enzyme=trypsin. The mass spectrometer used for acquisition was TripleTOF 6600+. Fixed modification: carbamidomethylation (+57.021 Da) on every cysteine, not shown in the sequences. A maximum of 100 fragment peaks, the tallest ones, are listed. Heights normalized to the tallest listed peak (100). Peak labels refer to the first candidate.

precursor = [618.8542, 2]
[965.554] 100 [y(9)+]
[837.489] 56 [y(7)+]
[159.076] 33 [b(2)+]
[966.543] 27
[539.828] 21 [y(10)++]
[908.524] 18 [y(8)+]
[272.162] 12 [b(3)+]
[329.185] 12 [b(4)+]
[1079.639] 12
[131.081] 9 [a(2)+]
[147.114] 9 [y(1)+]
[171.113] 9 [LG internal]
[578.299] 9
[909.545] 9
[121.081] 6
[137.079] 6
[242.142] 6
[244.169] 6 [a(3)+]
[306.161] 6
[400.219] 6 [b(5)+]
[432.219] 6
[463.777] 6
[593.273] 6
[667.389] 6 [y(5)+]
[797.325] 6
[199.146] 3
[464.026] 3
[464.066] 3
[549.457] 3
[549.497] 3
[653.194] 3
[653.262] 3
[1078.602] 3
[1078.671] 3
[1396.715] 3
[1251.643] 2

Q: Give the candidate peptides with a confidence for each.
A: SALGAGLMYLLK (prob. 99%)

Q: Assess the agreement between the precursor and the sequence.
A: From the calculated m/z, 618.8547, an error of -0.8 ppm follows.

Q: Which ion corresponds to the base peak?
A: The peak at m/z 965.554 belongs to y(9)+, i.e. the last 9 residues (GAGLMYLLK), charge 1+.

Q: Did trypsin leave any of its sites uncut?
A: No.

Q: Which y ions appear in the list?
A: y1, y5, y7, y8, y9 and y10.